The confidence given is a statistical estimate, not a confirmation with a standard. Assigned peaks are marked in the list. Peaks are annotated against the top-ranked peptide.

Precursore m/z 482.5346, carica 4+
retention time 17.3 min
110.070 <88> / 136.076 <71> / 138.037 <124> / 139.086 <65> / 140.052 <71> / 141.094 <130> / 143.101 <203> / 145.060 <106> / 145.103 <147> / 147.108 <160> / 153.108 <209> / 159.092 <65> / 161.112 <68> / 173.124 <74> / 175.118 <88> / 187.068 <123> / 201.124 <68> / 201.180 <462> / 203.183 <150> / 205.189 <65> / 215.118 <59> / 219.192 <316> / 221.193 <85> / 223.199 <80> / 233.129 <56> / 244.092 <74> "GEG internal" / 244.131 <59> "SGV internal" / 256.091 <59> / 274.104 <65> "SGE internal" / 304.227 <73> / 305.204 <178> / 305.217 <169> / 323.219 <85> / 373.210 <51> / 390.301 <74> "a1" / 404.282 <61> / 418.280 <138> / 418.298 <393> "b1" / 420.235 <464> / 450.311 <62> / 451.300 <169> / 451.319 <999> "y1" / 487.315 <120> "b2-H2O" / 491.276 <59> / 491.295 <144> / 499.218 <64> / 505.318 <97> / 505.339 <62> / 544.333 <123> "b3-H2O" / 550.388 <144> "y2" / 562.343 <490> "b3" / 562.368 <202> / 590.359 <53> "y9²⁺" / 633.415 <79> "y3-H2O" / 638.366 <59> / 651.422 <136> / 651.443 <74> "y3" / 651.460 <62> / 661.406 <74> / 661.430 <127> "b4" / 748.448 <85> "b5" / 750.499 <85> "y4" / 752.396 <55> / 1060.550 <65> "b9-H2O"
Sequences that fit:
  (+304.21)-ISGVSGEGSVVTVK(+304.21)	99%
PTMs: an iTRAQ 8-plex tag on the N-terminus and an iTRAQ 8-plex tag on K14
Molecular formula: C70[13C]14H147N21[15N]2O27
Theoretical neutral mass: 1926.1247 Da
Precursor mass error: -8.0 ppm
Bonds covered: 8 of 13
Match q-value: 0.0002
Precursor neutral mass: 1926.109 Da
Stretches of unproven order: S2-G3, G6-V10

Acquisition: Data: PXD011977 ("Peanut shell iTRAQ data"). Sampled organism(s): Arachis hypogaea. The sample: run type: fraction series; material: shell; extract: high-pH reversed-phase peptide fraction; itraq channels: mixed treatment conditions. The proteins underwent trypsin digestion. The instrument used was TripleTOF 5600.